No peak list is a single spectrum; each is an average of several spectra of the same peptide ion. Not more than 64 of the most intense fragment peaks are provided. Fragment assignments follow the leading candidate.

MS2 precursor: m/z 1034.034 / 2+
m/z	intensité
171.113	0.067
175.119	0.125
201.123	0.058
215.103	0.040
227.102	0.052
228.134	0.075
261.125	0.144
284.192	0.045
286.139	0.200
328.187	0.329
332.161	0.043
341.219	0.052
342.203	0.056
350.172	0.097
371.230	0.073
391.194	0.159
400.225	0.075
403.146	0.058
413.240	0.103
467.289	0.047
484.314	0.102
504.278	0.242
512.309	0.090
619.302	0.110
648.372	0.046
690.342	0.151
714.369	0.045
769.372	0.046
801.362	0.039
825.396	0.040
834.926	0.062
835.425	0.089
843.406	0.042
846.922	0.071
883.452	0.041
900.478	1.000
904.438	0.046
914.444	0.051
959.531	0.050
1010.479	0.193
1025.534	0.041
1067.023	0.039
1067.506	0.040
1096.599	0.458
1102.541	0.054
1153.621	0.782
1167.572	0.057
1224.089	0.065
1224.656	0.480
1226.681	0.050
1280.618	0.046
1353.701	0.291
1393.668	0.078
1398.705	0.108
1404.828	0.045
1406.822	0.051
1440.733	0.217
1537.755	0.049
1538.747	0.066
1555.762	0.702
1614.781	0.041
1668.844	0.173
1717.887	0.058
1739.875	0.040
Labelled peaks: 175.12 (y1); 391.19 (y3); 504.28 (y4); 619.30 (y5); 690.34 (y6); 900.48 (y8); 1096.60 (y10); 1153.62 (y11); 1224.66 (y12); 1353.70 (y13); 1440.73 (y14); 1555.76 (y15); 1668.84 (y16); 834.93 (y16^2); 1739.88 (y17); 328.19 (b3); 512.31 (b5); 714.37 (b7); 843.41 (b8); 914.44 (b9); 883.45 (y8-NH3); 1537.76 (y15-H2O); 1538.75 (y15-NH3); 769.37 (y15-H2O^2); 825.40 (b8-H2O); 201.12 (a2); 484.31 (a5); 171.11 (int VA); 215.10 (int DV); 284.19 (int VAL); 286.14 (int DVA); 403.15 (int N[Deamidated]SEA); 413.24 (int LADI); 835.43 (y16^2 M+1)
Suggested sequence: LDVALN[Deamidated]SEAGPVPLADISER, 99%
Modified residues: deamidation on N6
Calculated monoisotopic mass: 2066.0532 Da
Intensity explained: 77%
Cleavages seen: 14 of 19
Protein: HTH-type transcriptional regulator IscR (iscR, P0AGK8)
Location: 15-34
Order not shown by the fragments: L1-V3, P11-V12, P13-L14, S18-E19

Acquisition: The sample derives from Escherichia coli. Fragment ions were generated by HCD.